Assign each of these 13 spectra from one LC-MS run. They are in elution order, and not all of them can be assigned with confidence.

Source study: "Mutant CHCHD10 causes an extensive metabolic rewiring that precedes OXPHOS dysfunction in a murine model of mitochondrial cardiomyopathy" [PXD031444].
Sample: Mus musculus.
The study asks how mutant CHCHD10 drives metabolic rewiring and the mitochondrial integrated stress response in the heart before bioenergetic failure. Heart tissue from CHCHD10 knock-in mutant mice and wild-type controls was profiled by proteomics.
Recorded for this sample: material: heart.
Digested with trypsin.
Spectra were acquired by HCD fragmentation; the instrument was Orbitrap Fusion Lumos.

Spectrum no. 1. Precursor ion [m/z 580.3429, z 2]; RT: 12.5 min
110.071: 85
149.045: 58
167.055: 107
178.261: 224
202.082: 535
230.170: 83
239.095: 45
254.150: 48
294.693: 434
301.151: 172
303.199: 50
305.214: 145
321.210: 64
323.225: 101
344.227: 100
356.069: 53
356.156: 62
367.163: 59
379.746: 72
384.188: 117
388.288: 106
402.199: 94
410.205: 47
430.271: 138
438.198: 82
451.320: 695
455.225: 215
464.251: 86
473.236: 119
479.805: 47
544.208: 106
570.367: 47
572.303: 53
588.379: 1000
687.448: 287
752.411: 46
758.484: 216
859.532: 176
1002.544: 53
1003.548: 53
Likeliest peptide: SNVTAVHK(tmtpro)
Certainty: 99%
Theoretical neutral mass: 1158.6682 Da
Bond coverage: 6 of 7
Species: Mus musculus
Order taken from the database: S1-N2
Annotated peaks: H immonium 110.071, b2 202.082, b3 301.151, whole tag 305.214, y4^2+ 379.746, b4-H2O 384.188, b4 402.199, y5^2+ 430.271, y1 451.320, b5-H2O 455.225, b5 473.236, y6^2+ 479.805, y2-H2O 570.367, b6 572.303, y2 588.379, y3 687.448, y4 758.484, y5 859.532

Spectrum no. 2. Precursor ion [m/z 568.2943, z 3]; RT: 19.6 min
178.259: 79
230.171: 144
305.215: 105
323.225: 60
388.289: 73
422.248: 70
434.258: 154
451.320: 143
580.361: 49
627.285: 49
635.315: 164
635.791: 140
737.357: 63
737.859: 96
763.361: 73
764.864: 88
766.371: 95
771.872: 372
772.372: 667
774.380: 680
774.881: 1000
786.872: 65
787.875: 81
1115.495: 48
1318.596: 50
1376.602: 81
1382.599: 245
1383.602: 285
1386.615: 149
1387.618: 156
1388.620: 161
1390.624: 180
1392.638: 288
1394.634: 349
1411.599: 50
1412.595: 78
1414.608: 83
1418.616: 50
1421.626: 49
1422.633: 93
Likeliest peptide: (tmtpro)-EHC(cam)EQLEK(tmtpro) with a sodium ion in place of a proton (+21.982 Da); the site is not settled
Certainty: 30%
Annotated peaks: whole tag 305.215, b1 434.258, y1 451.320, y2 580.361, y7^2+ 635.315

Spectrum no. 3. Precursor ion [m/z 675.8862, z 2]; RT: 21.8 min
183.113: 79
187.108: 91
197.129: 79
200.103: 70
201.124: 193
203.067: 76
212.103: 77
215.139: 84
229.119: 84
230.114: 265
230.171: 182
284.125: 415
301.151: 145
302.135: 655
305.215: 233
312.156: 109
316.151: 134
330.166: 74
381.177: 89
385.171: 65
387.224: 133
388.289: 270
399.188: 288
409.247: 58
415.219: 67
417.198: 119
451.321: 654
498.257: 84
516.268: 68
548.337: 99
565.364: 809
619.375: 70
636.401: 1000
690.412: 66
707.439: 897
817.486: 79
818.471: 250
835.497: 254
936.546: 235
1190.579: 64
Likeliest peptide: VSDLTQAANK(tmtpro)
Certainty: 90%
Theoretical neutral mass: 1349.7475 Da
Bond coverage: 8 of 9
Species: Mus musculus
Order taken from the database: V1-S2
Annotated peaks: b2 187.108, int(LT-H2O) 197.129, int(QA) 200.103, int(DL-CO) 201.124, int(SD) 203.067, int(TQ-H2O) 212.103, int(LT) 215.139, int(DL) 229.119, int(TQ) 230.114, b3-H2O 284.125, int(TQA) 301.151, b3 302.135, whole tag 305.215, int(DLT-H2O) 312.156, int(SDL) 316.151, int(DLT) 330.166, a4 387.224, b4 415.219, int(SDLT) 417.198, y1 451.321, b5-H2O 498.257, b5 516.268, y2-NH3 548.337, y2 565.364, y3-NH3 619.375, y3 636.401, y4-NH3 690.412, y4 707.439, y5-NH3 818.471, y5 835.497, y6 936.546

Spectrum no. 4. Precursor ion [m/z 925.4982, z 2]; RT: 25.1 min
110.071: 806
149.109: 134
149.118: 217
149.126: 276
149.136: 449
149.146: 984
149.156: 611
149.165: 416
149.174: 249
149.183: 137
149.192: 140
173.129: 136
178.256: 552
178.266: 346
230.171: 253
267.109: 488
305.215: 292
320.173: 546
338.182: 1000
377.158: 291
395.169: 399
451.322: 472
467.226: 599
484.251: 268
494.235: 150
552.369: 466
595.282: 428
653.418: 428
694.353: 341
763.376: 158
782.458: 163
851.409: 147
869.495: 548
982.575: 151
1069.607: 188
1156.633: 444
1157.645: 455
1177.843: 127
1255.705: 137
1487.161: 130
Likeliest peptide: SIHEQVSSISETTK(tmtpro)
Certainty: 99%
Theoretical neutral mass: 1848.9754 Da
Bond coverage: 11 of 13
Species: Mus musculus
Order taken from the database: S1-H3
Annotated peaks: H immonium 110.071, a2 173.129, int(HE) 267.109, whole tag 305.215, b3-H2O 320.173, b3 338.182, int(HEQ-H2O) 377.158, int(HEQ) 395.169, y1 451.322, b4 467.226, int(HEQV) 494.235, y2 552.369, b5 595.282, y3 653.418, b6 694.353, b7-H2O 763.376, y4 782.458, y5 869.495, y6 982.575, y7 1069.607, y8 1156.633, y8 13C 1157.645, y9 1255.705

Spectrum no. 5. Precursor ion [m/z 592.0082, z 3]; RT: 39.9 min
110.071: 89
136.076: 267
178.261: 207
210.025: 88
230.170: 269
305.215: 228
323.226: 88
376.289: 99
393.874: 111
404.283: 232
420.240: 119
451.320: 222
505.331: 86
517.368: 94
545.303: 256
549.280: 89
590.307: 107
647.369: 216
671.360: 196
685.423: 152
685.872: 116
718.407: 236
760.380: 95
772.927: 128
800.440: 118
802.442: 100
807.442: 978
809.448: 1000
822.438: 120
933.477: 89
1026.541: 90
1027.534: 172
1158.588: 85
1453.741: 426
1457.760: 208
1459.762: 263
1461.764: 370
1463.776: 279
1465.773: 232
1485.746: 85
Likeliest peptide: (tmtpro)-VLVAQHDAYK(tmtpro) and a sodium ion in place of a proton (+21.982 Da), position not fixed by the fragments
Certainty: 90%
Species: Mus musculus
Annotated peaks: H immonium 110.071, Y immonium 136.076, whole tag 305.215, a1 376.289, b1 404.283, y1 451.320, b2 517.368, b7^2+ 545.303, y3 685.423, y9^2+ 685.872, y4 822.438, y7 1158.588

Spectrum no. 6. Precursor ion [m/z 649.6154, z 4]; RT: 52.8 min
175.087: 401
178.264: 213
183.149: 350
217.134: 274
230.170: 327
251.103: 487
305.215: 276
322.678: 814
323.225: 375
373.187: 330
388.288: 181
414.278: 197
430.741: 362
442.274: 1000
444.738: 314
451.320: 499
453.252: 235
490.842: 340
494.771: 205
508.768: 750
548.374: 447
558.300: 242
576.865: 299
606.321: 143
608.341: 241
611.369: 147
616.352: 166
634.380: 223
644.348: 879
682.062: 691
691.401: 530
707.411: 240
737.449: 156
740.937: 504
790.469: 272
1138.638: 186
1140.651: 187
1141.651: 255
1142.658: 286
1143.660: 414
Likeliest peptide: (tmtpro)-HW(ox)PFQVVNDGDK(tmtpro)PK(tmtpro)
Certainty: 40%
Annotated peaks: whole tag 305.215, b2^2+ 322.678, int(PFQ) 373.187, a1 414.278, b1 442.274, b4^2+ 444.738, y1 451.320, y3^2+ 490.842, b5^2+ 508.768, y2 548.374, b6^2+ 558.300, y5^2+ 576.865, a2 616.352, y6^2+ 634.380, b2 644.348, y7^2+ 691.401, y8^2+ 740.937, y9^2+ 790.469

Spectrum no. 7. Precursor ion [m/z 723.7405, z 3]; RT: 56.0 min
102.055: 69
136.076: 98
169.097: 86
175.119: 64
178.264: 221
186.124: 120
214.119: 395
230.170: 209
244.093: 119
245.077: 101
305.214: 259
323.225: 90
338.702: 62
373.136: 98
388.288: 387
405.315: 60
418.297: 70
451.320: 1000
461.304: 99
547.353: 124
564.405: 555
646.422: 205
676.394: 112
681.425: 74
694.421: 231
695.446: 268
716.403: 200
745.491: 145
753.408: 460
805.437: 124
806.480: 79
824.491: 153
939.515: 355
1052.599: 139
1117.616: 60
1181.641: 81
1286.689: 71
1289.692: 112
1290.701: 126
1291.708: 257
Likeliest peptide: VNVK(tmtpro)NEEIDEMIK(tmtpro)
Certainty: 98%
Theoretical neutral mass: 2168.2008 Da
Bond coverage: 9 of 12
Species: Mus musculus
Order taken from the database: V1-N2, V3-K4, N5-E6
Annotated peaks: E immonium 102.055, a2 186.124, b2 214.119, int(NE) 244.093, int(DE) 245.077, whole tag 305.214, int(NEE) 373.136, y1 451.320, int(K(tmtpro)N) 547.353, y2 564.405, int(NVK(tmtpro)) 646.422, int(K(tmtpro)NE) 676.394, y3 695.446, b4 745.491, int(K(tmtpro)NEE) 805.437, y4-H2O 806.480, y4 824.491, y5 939.515, y6 1052.599, b7 1117.616, y7 1181.641

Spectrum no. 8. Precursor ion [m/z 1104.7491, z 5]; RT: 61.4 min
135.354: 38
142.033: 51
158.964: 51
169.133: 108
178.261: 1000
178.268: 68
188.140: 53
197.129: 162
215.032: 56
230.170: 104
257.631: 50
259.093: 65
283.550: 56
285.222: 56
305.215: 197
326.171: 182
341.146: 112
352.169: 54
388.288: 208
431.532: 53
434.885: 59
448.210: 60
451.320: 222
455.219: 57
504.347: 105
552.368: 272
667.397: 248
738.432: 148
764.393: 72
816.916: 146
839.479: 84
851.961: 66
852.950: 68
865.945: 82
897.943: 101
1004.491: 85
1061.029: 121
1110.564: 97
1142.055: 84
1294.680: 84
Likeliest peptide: (tmtpro)-AMQEC(cam)M(ox)QK(tmtpro)YPDLYPQDEEEEEEAK(tmtpro)PVEPVEETADTK(tmtpro) as its M+1 isotope
Certainty: 85%
Theoretical neutral mass: 5517.6784 Da
Bond coverage: 9 of 35
Species: Mus musculus
Order taken from the database: A1-E4, C5-Y9, P10-Y13, P14-Q15, D16-E31
Annotated peaks: whole tag 305.215, int(PDL) 326.171, int(PQD) 341.146, y1 451.320, y2 552.368, y3 667.397, y4 738.432, b4 764.393, y5 839.479, b9^2+ 897.943, y21^3+ 1004.491, b13^2+ 1142.055

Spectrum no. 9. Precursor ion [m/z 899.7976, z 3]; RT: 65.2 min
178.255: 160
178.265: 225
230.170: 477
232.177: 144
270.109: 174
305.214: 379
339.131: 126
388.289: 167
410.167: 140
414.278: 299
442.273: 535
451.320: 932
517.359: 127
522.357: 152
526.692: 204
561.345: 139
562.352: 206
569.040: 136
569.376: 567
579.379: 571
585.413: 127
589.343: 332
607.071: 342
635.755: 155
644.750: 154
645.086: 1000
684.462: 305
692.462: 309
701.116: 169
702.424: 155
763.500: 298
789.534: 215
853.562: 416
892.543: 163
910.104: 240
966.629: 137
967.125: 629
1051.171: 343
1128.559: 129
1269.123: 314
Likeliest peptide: (tmtpro)-HFIEQGINVC(cam)LC(cam)QSYAK(tmtpro), carrying a sodium ion in place of a proton (+21.982 Da) at an undetermined site
Certainty: 40%
Annotated peaks: whole tag 305.214, a1 414.278, b1 442.273, y1 451.320, y2 522.357, a2 561.345, b2 589.343, b3 702.424, y16^2+ 1128.559

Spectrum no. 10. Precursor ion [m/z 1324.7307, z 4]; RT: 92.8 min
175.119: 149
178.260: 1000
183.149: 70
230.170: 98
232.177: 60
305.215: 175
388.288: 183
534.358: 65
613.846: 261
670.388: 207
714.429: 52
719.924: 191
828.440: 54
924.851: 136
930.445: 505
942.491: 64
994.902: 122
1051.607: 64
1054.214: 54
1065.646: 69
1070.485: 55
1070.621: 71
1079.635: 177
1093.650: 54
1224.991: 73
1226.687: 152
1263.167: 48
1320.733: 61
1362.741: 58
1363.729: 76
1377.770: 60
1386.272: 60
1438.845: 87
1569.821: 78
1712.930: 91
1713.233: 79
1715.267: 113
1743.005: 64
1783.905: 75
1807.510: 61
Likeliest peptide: (tmtpro)-SK(tmtpro)ESADLVWTK(tmtpro)PLSDGGSPILGYVVEYQK(tmtpro)PGTAQWDR as its M+1 isotope
Certainty: 40%
Lower-ranked matches: (tmtpro)-SK(tmtpro)ESADLVWTK(tmtpro)PLSDGGSPILGYVVEYQ(deam)K(tmtpro)PGTAQWDR (15%)
The extra dalton could be deamidation or an isotope peak.
Annotated peaks (first sequence): y1 175.119, whole tag 305.215, b6^2+ 613.846, b7^2+ 670.388, b8^2+ 719.924, y8 930.445, b11^2+ 1079.635, b5-H2O 1093.650, b6 1226.687, y9 1362.741, b18-NH3^2+ 1377.770, b18^2+ 1386.272, b8 1438.845

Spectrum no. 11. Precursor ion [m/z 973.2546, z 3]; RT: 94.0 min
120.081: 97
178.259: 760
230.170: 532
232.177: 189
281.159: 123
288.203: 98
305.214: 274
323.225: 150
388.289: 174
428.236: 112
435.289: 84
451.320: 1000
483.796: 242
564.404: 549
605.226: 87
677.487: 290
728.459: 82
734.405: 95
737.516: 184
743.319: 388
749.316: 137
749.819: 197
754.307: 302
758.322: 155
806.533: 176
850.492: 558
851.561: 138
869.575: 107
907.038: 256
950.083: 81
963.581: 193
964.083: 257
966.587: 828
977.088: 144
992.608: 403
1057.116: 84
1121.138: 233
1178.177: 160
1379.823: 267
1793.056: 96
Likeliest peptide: (tmtpro)-K(tmtpro)NN(deam)GK(tmtpro)EDLIWEILK(tmtpro)
Certainty: 99%
Theoretical neutral mass: 2916.7431 Da
Bond coverage: 11 of 13
Species: Mus musculus
Order taken from the database: G4-K5, E6-D7
Annotated peaks: whole tag 305.214, y1 451.320, b3^2+ 483.796, y2 564.404, y3 677.487, b5^2+ 728.459, int(N(deam)GK(tmtpro)E) 734.405, b1 737.516, y4 806.533, b7^2+ 850.492, b2 851.561, b8^2+ 907.038, b9^2+ 963.581, b9^2+ 13C 964.083, b3 966.587, y5 992.608, b11^2+ 1121.138

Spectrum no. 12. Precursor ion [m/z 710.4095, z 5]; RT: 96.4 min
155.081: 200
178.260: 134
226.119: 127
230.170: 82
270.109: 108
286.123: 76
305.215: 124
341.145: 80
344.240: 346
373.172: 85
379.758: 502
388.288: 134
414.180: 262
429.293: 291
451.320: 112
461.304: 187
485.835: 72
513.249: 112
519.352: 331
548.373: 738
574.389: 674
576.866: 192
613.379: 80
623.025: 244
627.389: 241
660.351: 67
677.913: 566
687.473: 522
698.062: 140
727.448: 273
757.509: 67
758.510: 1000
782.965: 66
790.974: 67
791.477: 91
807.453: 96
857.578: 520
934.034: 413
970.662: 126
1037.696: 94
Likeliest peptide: (tmtpro)-GVLIAVLDTGVDP(ox)GAPGMQ(-nh3)VTTDGK(tmtpro)PK(tmtpro)
Certainty: 15%
Lower-ranked matches: (tmtpro)-GVLIAVLDTGVDPGAP(ox)GMQ(-nh3)VTTDGK(tmtpro)PK(tmtpro) (15%); (tmtpro)-GVLIAVLDTGVDPGAPGM(ox)Q(-nh3)VTTDGK(tmtpro)PK(tmtpro) (5%)
Localization is not certain.
Annotated peaks (first sequence): int(PG) 155.081, int(GAP) 226.119, int(PGM) 286.123, whole tag 305.215, int(DTGV) 373.172, y1 451.320, b2 461.304, y4^2+ 519.352, y2 548.373, b3 574.389, y5^2+ 576.866, y6^2+ 627.389, y7^2+ 677.913, b4 687.473, y8^2+ 727.448, b5 758.510, y9^2+ 782.965, b6 857.578, b7 970.662, y4 1037.696

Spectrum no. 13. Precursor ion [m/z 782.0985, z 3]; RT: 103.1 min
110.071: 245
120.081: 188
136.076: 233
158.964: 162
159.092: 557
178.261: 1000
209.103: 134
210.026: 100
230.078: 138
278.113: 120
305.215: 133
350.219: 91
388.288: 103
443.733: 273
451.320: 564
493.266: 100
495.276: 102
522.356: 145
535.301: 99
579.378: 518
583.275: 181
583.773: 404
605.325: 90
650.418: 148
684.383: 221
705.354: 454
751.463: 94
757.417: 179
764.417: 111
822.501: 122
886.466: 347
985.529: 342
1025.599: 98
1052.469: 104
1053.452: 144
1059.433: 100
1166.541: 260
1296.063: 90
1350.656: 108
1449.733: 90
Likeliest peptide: (tmtpro)-D(-h2o)INQEVYNFLATAGAK(tmtpro)
Certainty: 85%
Theoretical neutral mass: 2343.2720 Da
Bond coverage: 9 of 15
Species: Mus musculus
Order taken from the database: D1-Q4, Y7-L10
Annotated peaks: F immonium 120.081, Y immonium 136.076, whole tag 305.215, y1 451.320, y2 522.356, y3 579.378, y4 650.418, y5 751.463, b4 757.417, y6 822.501, b5 886.466, b6 985.529